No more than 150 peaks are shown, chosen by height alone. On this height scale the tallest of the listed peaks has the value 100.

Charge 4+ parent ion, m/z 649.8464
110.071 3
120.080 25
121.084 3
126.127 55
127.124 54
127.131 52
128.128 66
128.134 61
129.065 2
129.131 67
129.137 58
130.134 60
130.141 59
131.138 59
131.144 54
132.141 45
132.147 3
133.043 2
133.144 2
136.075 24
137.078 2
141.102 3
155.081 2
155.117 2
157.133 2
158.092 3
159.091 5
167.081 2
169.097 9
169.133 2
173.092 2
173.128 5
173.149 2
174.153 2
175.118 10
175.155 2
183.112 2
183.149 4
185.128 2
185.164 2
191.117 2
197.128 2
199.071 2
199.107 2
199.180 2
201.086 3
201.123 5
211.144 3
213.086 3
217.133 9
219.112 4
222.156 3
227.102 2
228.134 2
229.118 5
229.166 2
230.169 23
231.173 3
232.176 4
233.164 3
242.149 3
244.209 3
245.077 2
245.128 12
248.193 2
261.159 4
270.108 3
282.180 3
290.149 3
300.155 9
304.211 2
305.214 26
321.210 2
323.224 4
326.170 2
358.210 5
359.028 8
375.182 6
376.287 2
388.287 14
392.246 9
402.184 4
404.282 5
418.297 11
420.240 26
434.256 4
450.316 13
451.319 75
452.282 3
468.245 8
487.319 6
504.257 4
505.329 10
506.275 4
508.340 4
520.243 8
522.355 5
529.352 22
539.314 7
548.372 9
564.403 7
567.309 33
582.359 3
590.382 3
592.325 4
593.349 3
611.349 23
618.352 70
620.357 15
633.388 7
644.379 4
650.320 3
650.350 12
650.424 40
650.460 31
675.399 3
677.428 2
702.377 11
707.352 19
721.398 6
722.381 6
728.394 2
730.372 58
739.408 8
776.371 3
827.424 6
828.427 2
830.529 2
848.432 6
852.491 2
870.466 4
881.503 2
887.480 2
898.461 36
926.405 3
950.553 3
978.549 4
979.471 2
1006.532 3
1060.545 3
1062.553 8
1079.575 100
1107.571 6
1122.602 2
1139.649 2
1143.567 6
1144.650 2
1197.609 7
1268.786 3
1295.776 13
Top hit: (tmtpro)-DFYPAIADLFAESLQC(cam)K(tmtpro) [firm]
Mass error: +1.0 ppm | Matched intensity: 60% | Bonds covered: 10 of 16 | Protein: Endoplasmic reticulum protein SC65 (P3h4, Q8K2B0) | Taxon: Mus musculus | Precursor neutral mass: 2595.356 Da
Fragment annotation: y1 = 451.32, reporter = 129.13, reporter = 128.13, reporter = 128.13, reporter = 130.13, reporter = 131.14, reporter = 130.14, b3 = 730.37, reporter = 129.14, reporter = 126.13, reporter = 127.12, reporter = 131.14, reporter = 127.13, reporter = 132.14, b5 = 898.46, b2 = 567.31, tag ion = 305.21, b1 = 420.24, immonium F = 120.08, immonium Y = 136.08, y2 = 611.35, a3 = 702.38, a1 = 392.25, internal IAD = 300.16, internal PAIAD = 468.25, y3 = 739.41, a2 = 539.31, b8 = 1197.61, y3-NH3 = 722.38, y3-H2O = 721.40, b4 = 827.42, a5 = 870.47, internal PAI = 282.18, y15-H2O^2 = 1006.53, reporter = 132.15, immonium F+i = 121.08, b4+i = 828.43, immonium Y+i = 137.08, y4 = 852.49, reporter = 133.14, immonium C(cam) = 133.04

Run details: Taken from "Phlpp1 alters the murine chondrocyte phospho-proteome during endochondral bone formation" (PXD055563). Material from Mus musculus was analysed. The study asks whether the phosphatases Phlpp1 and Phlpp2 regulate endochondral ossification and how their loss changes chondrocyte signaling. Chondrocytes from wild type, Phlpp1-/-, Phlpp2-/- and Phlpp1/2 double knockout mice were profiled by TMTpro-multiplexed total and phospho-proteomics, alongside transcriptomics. The sample: material: chondrocytes; extract: total protein (unenriched); fraction: 01. The peptides come from proteins digested with trypsin. The instrument in this experiment was Orbitrap Fusion Lumos.